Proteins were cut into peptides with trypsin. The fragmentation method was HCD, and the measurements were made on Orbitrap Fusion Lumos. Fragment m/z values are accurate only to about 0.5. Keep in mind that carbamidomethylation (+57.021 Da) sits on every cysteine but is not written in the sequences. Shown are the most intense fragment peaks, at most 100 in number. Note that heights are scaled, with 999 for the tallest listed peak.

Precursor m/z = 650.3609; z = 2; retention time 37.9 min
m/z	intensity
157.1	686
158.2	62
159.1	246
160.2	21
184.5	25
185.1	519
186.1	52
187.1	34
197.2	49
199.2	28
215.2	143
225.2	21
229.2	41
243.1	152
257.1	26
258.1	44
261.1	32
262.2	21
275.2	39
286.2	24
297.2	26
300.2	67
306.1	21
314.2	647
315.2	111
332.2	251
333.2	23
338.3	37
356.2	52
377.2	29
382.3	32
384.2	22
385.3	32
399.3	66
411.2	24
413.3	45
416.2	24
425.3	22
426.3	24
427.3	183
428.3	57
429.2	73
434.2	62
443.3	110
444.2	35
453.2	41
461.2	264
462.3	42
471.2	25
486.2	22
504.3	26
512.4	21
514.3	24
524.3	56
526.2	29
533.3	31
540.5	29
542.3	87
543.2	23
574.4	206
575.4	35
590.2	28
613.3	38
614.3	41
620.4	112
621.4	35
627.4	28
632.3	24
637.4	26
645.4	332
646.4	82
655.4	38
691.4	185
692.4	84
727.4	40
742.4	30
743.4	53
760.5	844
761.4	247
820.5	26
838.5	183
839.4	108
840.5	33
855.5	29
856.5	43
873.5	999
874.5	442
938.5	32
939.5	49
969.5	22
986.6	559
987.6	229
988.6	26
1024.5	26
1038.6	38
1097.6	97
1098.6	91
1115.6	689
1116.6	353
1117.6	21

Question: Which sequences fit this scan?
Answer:
* AIEIIDALEGQK: high

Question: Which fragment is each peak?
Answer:
873.5 → y8
760.5 → y7
1115.6 → y10
157.1 → a2
314.2 → b3
986.6 → y9
185.1 → b2
874.5 → y8 M+1
1116.6 → y10 M+1
645.4 → y6
461.2 → y4
332.2 → y3
761.4 → y7 M+1
987.6 → y9 M+1
574.4 → y5
427.3 → b4
443.3 → y4-H2O
1097.6 → y10-H2O
646.4 → y6 M+1
399.3 → a4
428.3 → b4 M+1
743.4 → y7-NH3
856.5 → y8-NH3
462.3 → y4 M+1
275.2 → y2
655.4 → b6
575.4 → y5 M+1
742.4 → y7-H2O
540.5 → b5
855.5 → y8-H2O
637.4 → b6-H2O
286.2 → a3
969.5 → y9-NH3
512.4 → a5

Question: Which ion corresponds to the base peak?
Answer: That peak, m/z 873.5, is y8: the last 8 residues (IDALEGQK), charge 1+.

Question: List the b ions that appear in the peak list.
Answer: b2, b3, b4, b5 and b6.